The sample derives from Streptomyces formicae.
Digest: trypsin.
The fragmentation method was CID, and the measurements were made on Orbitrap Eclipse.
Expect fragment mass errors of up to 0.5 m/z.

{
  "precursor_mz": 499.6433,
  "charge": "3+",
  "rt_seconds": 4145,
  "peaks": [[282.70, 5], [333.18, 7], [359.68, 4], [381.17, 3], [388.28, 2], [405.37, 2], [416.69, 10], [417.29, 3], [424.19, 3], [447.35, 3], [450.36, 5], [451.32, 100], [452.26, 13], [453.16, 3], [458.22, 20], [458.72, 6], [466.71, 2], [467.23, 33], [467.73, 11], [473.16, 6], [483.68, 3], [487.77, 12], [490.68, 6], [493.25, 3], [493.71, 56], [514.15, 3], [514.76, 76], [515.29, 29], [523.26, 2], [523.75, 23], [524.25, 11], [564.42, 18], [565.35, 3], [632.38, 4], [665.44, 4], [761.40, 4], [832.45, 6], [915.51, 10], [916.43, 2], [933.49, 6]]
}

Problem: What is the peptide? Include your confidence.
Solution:
- [+304.2071]-IVDEATLK[+304.2071] [99%]

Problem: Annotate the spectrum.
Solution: y1 (451.32) | y2 (564.42) | y2 2+ (282.70) | y3 (665.44) | y3 2+ (333.18) | y6 2+ (490.68) | b3 (632.38) | b4 (761.40) | b4 2+ (381.17) | b5 (832.45) | b5 2+ (416.69) | b6 (933.49) | b6 2+ (467.23) | b7 2+ (523.75) | y4-H2O 2+ (359.68) | b6-H2O (915.51) | b6-H2O 2+ (458.22) | b7-H2O 2+ (514.76) | precursor-H2O 3+ (493.71) | y1 isotope (452.26) | y2 isotope (565.35) | b6-H2O isotope (916.43)

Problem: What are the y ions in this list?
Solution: y1, y2, y3 and y6.

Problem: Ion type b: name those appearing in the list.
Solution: b3, b4, b5, b6 and b7.